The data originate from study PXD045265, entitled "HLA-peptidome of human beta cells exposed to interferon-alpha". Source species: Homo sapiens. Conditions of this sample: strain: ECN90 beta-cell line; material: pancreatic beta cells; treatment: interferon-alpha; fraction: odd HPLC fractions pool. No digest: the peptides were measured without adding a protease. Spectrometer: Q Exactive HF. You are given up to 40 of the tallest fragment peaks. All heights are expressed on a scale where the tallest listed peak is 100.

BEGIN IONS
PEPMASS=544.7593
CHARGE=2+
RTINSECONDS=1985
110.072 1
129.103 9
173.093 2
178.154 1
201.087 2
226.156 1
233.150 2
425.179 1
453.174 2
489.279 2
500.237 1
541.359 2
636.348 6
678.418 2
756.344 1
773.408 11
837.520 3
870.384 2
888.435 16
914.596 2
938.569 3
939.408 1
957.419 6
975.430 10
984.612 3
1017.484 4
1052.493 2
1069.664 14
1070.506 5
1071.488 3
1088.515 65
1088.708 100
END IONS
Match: AEDHFRNSI (prob. 99%)
Modifications: none; Monoisotopic mass: 1087.5047 Da; Precursor mass error: -0.6 ppm; Cleavages seen: 8 of 8; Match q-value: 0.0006; Species: Homo sapiens; Precursor neutral mass: 1087.504 Da; Order taken from the database: none
Fragment matches: 1088.515 (precursor), 888.435 (y7), 773.408 (y6), 636.348 (y5), 957.419 (b8), 1017.484 (y8), 489.279 (y4), 870.384 (b7), 173.093 (a2), 201.087 (b2), 453.174 (b4), 939.408 (b8-H2O), 756.344 (b6), 425.179 (a4), 500.237 (y8-H2O++), 110.072 (imm H)